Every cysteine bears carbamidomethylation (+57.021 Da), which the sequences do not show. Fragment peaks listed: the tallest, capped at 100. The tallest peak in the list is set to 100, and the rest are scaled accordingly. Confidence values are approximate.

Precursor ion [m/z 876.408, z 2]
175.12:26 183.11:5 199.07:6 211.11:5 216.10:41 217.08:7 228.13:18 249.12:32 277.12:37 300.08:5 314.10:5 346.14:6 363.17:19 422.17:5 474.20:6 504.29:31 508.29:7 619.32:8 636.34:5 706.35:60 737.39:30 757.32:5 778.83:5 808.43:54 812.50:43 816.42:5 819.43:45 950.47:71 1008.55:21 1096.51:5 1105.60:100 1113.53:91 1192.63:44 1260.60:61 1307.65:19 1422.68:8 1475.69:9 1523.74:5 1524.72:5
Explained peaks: 1113.53 (y9), 950.47 (y8), 1260.60 (y10), 706.35 (y6), 819.43 (y7), 216.10 (internal SQ), 277.12 (b2), 249.12 (a2), 504.29 (y4), 175.12 (y1), 363.17 (internal SQF), 1475.69 (y12), 619.32 (y5), 217.08 (internal ES), 346.14 (b3-18), 199.07 (internal ES-18), 474.20 (b4-18), 1096.51 (y9-17)
Potential peptides:
- FESQFYMISDSNKR: 99%
Mods: none | Chemical formula: C77H114N20O25S | Monoisotopic mass: 1750.7985 Da | Cleavages seen: 9 of 13 | Organism: Cajanus cajan | Residues whose order the peaks leave open: F1-E2, S3-Q4, S11-K13

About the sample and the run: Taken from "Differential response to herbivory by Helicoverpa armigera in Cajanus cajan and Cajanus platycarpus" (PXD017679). The sample was obtained from Cajanus cajan. The sample: material: leaf. The proteins underwent trypsin digestion. Spectra were acquired on Q Exactive HF.